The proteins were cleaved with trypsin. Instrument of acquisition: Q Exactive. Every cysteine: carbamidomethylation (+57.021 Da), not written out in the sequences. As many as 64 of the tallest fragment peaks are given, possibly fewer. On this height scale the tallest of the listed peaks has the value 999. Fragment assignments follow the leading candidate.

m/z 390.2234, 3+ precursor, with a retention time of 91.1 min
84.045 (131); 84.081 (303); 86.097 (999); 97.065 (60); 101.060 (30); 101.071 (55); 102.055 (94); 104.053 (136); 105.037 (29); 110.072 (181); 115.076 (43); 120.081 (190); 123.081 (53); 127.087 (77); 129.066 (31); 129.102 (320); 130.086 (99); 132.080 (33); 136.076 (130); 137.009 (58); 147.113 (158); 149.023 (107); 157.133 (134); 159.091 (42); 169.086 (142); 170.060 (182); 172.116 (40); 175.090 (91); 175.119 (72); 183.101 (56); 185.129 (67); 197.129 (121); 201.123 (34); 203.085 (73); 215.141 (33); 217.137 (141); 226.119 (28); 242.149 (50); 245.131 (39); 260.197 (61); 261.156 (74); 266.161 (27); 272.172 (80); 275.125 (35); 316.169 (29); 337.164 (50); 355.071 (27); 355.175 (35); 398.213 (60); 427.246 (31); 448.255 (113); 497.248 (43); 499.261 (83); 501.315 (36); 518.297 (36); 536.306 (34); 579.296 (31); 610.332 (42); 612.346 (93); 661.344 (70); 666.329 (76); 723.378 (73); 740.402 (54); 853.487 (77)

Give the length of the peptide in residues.
Its length is 10 residues.

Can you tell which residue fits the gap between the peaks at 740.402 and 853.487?
They sit 113.085 apart, and that matches leucine or isoleucine (L/I) (residue mass 113.084).

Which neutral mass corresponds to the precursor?
1167.648 Da, which is the difference m/z − 1.00728 multiplied by 3.

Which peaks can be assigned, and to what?
Imm-L/I at 86.097, y1-H2O at 129.102, Imm-K-NH3 at 84.081, Imm-H at 110.072, y1 at 147.113, Imm-M at 104.053, a2 at 157.133, Imm-Q-NH3 at 84.045, y1-NH3 at 130.086, y5 at 612.346, y4 at 499.261, y7 at 853.487, y2 at 261.156, y6-NH3 at 723.378, b2 at 185.129, y3 at 398.213, Imm-Q at 101.071, y6 at 740.402, y7++ at 427.246, b3 at 316.169

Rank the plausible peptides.
LAMLQLTHNK
ID confidence: firm, 99%
Other candidates: none

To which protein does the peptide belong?
Optineurin (OPTN, Q861Q8, Macaca mulatta), residues 380 to 389; number of other genes with the same peptide: 1.